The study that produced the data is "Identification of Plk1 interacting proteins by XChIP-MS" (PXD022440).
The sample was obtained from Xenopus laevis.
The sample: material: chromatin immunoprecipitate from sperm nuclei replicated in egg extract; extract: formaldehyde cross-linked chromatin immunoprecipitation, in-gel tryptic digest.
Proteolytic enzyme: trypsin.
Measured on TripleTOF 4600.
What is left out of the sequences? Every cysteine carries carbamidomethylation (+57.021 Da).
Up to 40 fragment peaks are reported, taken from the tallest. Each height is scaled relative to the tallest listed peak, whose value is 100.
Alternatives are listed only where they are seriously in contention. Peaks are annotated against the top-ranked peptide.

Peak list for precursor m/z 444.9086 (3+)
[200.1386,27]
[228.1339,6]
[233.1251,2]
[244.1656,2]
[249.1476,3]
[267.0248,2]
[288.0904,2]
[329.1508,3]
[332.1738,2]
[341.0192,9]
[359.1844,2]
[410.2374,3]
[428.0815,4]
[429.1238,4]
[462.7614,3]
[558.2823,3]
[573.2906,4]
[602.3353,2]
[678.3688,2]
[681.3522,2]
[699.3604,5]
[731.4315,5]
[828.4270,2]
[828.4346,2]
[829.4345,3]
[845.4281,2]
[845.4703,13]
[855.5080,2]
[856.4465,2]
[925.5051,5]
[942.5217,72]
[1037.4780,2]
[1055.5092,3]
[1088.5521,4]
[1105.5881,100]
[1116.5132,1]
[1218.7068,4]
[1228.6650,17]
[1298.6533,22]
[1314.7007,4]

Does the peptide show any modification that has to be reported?
No, none.

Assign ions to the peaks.
244.17 = y2, 731.43 = y6, 845.47 = y7, 942.52 = y8, 1105.59 = y9, 228.13 = b2, 410.24 = y4-18, 828.43 = y7-17, 925.51 = y8-17, 462.76 = y8-18(2+), 1088.55 = y9-17, 200.14 = a2, 699.36 = internal-PNFRPS

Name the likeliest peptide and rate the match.
- NIYPNFRPSPK: confident